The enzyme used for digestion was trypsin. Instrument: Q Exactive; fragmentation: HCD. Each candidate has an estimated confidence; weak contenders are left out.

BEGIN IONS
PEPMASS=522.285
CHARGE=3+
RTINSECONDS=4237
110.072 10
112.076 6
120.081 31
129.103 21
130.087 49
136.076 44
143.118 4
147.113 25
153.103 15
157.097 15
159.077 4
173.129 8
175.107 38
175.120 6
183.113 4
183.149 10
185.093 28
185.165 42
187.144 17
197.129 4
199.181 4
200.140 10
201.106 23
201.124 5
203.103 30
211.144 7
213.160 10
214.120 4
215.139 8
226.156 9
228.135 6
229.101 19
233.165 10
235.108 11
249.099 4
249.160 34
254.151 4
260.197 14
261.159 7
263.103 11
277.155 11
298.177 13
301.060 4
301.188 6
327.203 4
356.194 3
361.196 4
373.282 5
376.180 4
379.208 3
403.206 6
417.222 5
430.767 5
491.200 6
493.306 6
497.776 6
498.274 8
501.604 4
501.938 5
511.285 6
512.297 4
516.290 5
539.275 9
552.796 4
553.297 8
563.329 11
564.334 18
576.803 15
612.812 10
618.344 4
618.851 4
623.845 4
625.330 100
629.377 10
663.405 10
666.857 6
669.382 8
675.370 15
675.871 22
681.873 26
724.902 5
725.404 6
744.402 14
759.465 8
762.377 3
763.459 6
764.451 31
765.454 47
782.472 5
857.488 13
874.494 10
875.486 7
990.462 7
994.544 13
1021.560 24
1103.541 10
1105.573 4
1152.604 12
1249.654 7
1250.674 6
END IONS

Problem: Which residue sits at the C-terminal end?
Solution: The residue is lysine (K).

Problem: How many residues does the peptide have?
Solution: Residue count: 13.

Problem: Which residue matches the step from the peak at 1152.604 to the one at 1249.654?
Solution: Subtraction gives 97.050, which matches the residue mass of proline (P) (97.053).

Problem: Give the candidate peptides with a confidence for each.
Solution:
- TTLPMFDKEELLK - 0.99

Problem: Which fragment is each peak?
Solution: 625.33 -> y10++; 130.09 -> y1-NH3; 175.11 -> a2; 120.08 -> immonium F; 203.10 -> b2; 185.09 -> b2-H2O; 681.87 -> y11++; 147.11 -> y1; 1021.56 -> y8; 129.10 -> y1-H2O; 187.14 -> y3++; 576.80 -> y9++; 260.20 -> y2; 298.18 -> b3-H2O; 1152.60 -> y9; 874.49 -> y7; 759.47 -> y6; 1249.65 -> y10; 491.20 -> internal PMFD; 511.29 -> y8++; 417.22 -> y10+++; 373.28 -> y3